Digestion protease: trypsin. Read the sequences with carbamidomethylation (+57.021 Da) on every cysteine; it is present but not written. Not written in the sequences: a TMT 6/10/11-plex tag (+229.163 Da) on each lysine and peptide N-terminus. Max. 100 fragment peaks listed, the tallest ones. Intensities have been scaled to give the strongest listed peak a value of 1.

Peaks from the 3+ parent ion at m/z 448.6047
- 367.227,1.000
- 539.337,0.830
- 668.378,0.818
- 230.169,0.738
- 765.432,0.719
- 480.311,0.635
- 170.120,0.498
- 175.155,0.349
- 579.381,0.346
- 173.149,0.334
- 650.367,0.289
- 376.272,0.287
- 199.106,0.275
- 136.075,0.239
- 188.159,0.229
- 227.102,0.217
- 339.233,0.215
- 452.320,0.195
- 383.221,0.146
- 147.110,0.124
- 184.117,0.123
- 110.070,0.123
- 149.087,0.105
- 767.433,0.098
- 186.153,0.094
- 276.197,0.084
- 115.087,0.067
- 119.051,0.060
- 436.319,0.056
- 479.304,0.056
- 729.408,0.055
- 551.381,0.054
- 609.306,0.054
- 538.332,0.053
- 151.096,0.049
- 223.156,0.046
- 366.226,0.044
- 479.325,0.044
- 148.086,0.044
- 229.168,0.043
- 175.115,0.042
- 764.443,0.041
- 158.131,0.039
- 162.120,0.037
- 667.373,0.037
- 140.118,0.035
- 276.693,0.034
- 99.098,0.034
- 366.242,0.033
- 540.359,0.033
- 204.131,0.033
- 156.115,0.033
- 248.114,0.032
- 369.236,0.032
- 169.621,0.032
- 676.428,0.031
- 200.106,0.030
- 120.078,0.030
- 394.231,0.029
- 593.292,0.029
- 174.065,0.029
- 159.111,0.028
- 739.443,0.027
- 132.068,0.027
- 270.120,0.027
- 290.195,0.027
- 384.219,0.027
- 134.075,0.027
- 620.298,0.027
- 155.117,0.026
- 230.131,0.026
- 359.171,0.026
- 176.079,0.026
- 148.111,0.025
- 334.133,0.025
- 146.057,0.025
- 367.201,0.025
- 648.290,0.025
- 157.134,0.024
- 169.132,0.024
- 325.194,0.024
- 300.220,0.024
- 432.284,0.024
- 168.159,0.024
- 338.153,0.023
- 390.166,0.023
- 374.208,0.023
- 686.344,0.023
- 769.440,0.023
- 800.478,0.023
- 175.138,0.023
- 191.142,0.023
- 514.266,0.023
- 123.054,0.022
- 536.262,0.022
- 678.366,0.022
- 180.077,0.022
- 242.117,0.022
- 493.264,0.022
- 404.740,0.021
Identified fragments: b1 at 367.227, y2 at 539.337, y3 at 668.378, cleaved tag at 230.169, y4 at 765.432, b2 at 480.311, b3 at 579.381, y3-H2O at 650.367, y1 at 376.272, int. PE-CO at 199.106, Y immonium at 136.075, int. PE at 227.102, a1 at 339.233, a2 at 452.320, y4^2+ at 383.221, b1^2+ at 184.117, H immonium at 110.070, a3 at 551.381, b4 at 676.428, b5-H2O^2+ at 394.231, b3^2+ at 290.195, int. PEY at 390.166
Top candidate: HLVPEYK [0.98]
PTMs: only the fixed ones; Intensity explained: 64%; Observed mass: 1342.792 Da